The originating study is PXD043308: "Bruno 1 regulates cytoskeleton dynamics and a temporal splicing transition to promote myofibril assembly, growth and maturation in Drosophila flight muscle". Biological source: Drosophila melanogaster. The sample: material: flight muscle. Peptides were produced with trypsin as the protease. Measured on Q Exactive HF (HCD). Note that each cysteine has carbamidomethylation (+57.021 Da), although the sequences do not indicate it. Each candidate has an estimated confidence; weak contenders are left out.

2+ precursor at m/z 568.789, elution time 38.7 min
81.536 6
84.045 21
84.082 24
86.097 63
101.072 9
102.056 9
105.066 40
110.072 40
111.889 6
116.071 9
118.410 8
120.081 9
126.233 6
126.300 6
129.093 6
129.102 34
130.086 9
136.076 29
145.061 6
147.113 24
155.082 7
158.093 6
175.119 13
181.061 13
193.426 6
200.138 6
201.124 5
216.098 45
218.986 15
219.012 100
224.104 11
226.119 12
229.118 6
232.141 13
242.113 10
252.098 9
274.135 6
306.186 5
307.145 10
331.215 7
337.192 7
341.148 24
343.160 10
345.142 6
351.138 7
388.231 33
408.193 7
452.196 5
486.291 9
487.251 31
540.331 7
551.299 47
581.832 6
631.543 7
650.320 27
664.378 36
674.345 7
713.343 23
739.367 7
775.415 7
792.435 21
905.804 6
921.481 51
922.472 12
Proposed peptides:
#1 SQEQLYGVGR, 99%
PTMs: none
Chemical formula: C48H77N15O17
Monoisotopic mass: 1135.5622 Da
Matched intensity: 38%
Taxon: Drosophila melanogaster
Precursor neutral mass: 1135.563 Da
Explained peaks: 84.045 is immonium E-H2O, 86.097 is immonium L/I, 101.072 is immonium Q, 102.056 is immonium E, 136.076 is immonium Y, 158.093 is y1-NH3, 175.119 is y1, 216.098 is b2, 232.141 is y2, 345.142 is b3, 388.231 is y4, 551.299 is y5, 664.378 is y6, 775.415 is y7-NH3, 792.435 is y7, 921.481 is y8